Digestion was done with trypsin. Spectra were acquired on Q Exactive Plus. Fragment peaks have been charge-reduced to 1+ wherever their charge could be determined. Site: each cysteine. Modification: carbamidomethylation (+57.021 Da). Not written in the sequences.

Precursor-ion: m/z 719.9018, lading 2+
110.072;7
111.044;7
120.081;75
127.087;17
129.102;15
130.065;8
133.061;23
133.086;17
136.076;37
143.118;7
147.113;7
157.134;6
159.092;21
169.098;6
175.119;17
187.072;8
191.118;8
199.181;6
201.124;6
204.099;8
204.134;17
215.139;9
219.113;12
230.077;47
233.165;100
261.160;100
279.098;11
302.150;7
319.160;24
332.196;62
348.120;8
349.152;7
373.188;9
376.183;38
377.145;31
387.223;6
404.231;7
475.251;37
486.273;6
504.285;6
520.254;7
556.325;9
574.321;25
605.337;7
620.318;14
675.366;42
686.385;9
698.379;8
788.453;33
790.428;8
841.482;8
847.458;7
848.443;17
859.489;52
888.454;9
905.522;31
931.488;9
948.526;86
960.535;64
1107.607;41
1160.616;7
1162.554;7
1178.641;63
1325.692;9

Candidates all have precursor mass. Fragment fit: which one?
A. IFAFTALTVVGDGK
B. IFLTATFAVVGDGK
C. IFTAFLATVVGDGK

Choose A, IFAFTALTVVGDGK. For the b and y ions, the match counts are 14 for A, 9 for B and 11 for C.

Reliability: very high, 99%
Fragment assignments:
120.081: imm(F)
129.102: y1-H2O
147.113: y1
191.118: int(FA-CO)
201.124: int(TV)
204.134: y2
215.139: int(LT)
219.113: int(FA)
230.077: int(GDG)
233.165: a2
261.160: b2
319.160: y3
332.196: b3
376.183: y4
387.223: int(TALT)
475.251: y5
574.321: y6
675.366: y7
788.453: y8
841.482: y9-H2O
859.489: y9
960.535: y10
1107.607: y11
1178.641: y12